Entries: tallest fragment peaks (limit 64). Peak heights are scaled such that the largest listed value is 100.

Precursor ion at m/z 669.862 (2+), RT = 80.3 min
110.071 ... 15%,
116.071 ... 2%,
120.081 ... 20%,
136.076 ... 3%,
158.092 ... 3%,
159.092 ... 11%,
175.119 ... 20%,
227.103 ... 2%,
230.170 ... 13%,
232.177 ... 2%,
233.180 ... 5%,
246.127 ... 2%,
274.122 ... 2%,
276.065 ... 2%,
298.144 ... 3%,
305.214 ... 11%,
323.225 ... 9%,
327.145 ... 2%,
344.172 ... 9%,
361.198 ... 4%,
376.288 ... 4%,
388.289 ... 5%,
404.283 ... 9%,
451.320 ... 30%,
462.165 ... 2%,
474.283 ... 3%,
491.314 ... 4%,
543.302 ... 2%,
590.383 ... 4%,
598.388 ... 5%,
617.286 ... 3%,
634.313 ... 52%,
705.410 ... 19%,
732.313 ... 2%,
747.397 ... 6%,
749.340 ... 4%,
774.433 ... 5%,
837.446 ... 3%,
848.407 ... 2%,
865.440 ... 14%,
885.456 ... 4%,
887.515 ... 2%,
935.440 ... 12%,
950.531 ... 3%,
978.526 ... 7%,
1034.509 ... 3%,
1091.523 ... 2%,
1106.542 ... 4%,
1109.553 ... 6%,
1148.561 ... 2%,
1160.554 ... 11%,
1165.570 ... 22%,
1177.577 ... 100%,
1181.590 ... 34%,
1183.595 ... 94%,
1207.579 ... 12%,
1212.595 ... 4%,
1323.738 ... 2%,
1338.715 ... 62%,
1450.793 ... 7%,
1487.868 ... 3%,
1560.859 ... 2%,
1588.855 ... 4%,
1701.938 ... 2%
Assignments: 1338.72 -> prec, 634.31 -> y4, 175.12 -> y1, 705.41 -> b4, 865.44 -> b5, 935.44 -> y7, 159.09 -> imm W, 305.21 -> cleaved tag, 344.17 -> y2-NH3, 404.28 -> b1, 978.53 -> b6, 376.29 -> a1, 491.31 -> b2, 590.38 -> b3, 361.20 -> y2, 749.34 -> y5, 158.09 -> y1-NH3, 837.45 -> a5, 617.29 -> y4-NH3, 474.28 -> y3, 950.53 -> a6, 732.31 -> y5-NH3, 848.41 -> y6, 462.17 -> internal-SVDC[+57.0215]
Candidate sequences:
- [+304.2071]-VSVDC[+57.0215]LWR 99%
Modified residues: a TMTpro tag on the N-terminus and carbamidomethylation on C5; Theoretical neutral mass: 1337.7086 Da; Cleavages seen: 7 of 7; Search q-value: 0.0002; Residues whose order the peaks leave open: none

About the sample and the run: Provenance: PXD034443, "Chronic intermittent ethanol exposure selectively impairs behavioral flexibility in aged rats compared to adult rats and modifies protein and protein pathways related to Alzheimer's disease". The sample comes from Rattus norvegicus. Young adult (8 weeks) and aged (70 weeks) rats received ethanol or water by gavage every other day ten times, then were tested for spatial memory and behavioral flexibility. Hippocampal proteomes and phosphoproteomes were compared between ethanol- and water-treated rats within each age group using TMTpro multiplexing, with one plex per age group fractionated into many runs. Conditions of this sample: material: hippocampus; time: young adult (8 weeks old at start); tmt mix: ethanol gavage and water gavage rats; fraction: 9. Proteolytic enzyme: trypsin. Run on Q Exactive HF.